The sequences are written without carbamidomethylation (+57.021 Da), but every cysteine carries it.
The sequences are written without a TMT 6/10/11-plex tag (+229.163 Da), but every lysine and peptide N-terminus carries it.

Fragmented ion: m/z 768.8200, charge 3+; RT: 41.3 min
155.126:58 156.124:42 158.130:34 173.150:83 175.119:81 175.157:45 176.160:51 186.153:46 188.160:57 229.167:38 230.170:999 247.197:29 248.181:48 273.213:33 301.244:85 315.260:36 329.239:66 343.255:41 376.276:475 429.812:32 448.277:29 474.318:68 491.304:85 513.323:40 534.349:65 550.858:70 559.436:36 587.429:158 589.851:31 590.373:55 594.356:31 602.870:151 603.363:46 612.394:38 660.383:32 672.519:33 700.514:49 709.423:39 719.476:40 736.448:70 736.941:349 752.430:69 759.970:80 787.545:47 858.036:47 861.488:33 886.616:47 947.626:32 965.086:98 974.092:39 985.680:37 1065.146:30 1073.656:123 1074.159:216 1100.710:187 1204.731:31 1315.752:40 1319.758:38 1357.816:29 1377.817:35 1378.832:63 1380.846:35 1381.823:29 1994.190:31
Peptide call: KLSVVDQEKVDK
Match confidence: 99%
Also possible: none close
PTMs: only the fixed ones
Calculated mass: 2303.4236 Da
Precursor error: +6.3 ppm
Matched intensity: 53%
Source protein: Beta-enolase (Eno3, P21550)
Location: 81-92
Precursor neutral mass: 2303.438 Da
Stretches of unproven order: Q7-E8
Peaks accounted for:
- 230.170: cleaved tag
- 376.276: y1
- 474.318: y4 2+
- 491.304: y2
- 550.858: b6 2+
- 559.436: a1
- 587.429: b1
- 590.373: y3
- 594.356: y6-NH3 2+
- 602.870: y6 2+
- 660.383: y7 2+
- 672.519: a2
- 700.514: b2
- 787.545: b3
- 858.036: b9 2+
- 886.616: b4
- 947.626: y4
- 965.086: b11 2+
- 985.680: b5
- 1100.710: b6
- 1204.731: y6
- 1319.758: y7
- 1357.816: b8

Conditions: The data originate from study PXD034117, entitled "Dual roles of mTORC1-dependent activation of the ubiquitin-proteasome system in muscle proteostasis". Source species: Mus musculus. Conditions of this sample: material: skeletal muscle. The protease used was trypsin. Acquired on Q Exactive HF.